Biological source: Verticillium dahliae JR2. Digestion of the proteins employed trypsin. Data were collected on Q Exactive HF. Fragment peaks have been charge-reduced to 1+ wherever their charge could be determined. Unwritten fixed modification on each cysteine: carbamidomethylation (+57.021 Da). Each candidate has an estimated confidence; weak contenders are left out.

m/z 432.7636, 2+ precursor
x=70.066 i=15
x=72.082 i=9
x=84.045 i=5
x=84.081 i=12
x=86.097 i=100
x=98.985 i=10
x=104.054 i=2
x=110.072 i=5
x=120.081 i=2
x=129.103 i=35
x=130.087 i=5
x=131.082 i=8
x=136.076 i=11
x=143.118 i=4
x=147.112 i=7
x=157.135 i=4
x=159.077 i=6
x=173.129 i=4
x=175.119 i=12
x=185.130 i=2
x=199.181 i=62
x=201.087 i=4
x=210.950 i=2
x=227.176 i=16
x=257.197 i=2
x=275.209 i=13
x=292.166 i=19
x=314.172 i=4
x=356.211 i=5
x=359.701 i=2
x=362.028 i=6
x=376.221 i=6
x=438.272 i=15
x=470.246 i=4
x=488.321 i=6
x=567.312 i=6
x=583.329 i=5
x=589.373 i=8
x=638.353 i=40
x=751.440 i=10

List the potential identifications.
LLAEYKK (0.99)

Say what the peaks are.
84.045 = imm(E-H2O), 84.081 = imm(K-NH3), 86.097 = imm(L/I), 129.103 = y1-H2O, 130.087 = y1-NH3, 136.076 = imm(Y), 147.112 = y1, 157.135 = internal LA-CO, 185.130 = internal LA, 199.181 = a2, 201.087 = internal AE, 227.176 = b2, 257.197 = y2-H2O, 275.209 = y2, 292.166 = internal YK, 314.172 = internal LAE, 376.221 = y6++, 438.272 = y3, 567.312 = y4, 638.353 = y5, 751.440 = y6

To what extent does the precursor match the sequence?
The error is +1.1 ppm relative to the theoretical m/z of 432.7631.

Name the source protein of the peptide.
GTP-binding nuclear protein (VDGE_03006, A0A444RQ97), residues 446 to 452; number of other genes with the same peptide: 1.

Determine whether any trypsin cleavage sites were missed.
missed=1; after K6.